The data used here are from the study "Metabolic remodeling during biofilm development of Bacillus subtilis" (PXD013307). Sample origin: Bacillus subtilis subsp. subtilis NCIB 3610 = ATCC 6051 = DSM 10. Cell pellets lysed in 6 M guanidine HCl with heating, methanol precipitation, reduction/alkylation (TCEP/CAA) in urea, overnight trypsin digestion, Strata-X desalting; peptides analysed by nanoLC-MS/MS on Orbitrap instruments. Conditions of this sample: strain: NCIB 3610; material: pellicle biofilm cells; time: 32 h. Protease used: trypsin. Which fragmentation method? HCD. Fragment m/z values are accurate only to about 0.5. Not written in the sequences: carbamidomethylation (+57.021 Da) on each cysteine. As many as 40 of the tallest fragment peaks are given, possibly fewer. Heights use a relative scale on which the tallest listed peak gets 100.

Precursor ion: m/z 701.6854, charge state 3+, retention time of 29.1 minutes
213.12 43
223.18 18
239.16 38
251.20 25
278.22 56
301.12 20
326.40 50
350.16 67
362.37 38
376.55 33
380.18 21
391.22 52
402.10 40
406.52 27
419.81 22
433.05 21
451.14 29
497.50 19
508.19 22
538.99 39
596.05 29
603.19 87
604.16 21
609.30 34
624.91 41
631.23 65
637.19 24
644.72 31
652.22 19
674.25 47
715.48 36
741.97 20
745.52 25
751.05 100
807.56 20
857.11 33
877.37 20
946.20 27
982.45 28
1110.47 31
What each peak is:
- 213.12: b2
- 278.22: y2
- 350.16: b3
- 391.22: y3
- 433.05: b7^2 or b4-H2O
- 451.14: b4
- 497.50: b8^2 or y15^3
- 603.19: y5
- 604.16: y5 iso1
- 609.30: b18^3 or b12-H2O^2
- 631.23: y18^3
- 674.25: y6
- 715.48: b14^2
- 741.97: b15-H2O^2
- 745.52: y15^2
- 751.05: b15^2
- 857.11: b17^2
- 877.37: y17^2
- 946.20: y18^2
- 982.45: y10
- 1110.47: y12
First choice: VIHTYHIEGAGGGHAPDIMK
Conf.: very strong
Mods: none; Calculated monoisotopic mass: 2102.0367 Da; Explained intensity: 61%; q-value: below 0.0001; Protein: Urease subunit alpha (ureC, P77837)